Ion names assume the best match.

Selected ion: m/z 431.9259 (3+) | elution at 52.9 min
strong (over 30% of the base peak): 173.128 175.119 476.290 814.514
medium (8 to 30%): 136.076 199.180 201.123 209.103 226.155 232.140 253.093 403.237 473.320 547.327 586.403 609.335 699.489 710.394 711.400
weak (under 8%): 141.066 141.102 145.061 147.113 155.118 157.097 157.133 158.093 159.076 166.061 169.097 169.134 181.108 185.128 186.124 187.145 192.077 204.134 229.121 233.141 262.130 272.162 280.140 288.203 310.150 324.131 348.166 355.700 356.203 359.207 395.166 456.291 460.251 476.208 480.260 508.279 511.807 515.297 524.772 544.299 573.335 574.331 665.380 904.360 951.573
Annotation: 175.119 (y1); 288.203 (y2); 473.320 (y3); 586.403 (y4); 699.489 (y5); 814.514 (y6); 951.573 (y7); 476.290 (y7^2); 511.807 (y8^2); 547.327 (y9^2); 201.123 (b2); 272.162 (b3); 480.260 (b5); 158.093 (y1-NH3); 456.291 (y3-NH3); 173.128 (a2); 157.133 (internal LA-CO); 181.108 (internal AH-CO); 185.128 (internal LA); 209.103 (internal AH); 253.093 (internal HD); 280.140 (internal AAH); 324.131 (internal AHD); 395.166 (internal AAHD)
Call: SLAAHDLIK(+57.02)IR [90%]
Molecular formula: C57H100N18O16; Theoretical neutral mass: 1292.7565 Da; Mass error: -0.5 ppm; Explained intensity: 63%; Cleavages seen: 9 of 10; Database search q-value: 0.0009; Protein match: RNA-binding protein, containing KH domain (Rmet_2190, Q1LLA7); Precursor neutral mass: 1292.756 Da

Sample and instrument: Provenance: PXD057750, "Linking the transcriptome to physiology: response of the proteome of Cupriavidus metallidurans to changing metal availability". Taxonomy: Cupriavidus metallidurans CH34. Sample details: medium: Tris-buffered mineral salt medium with sodium gluconate. Digestion was done with trypsin. Instrument: Orbitrap Exploris 480; fragmentation: HCD.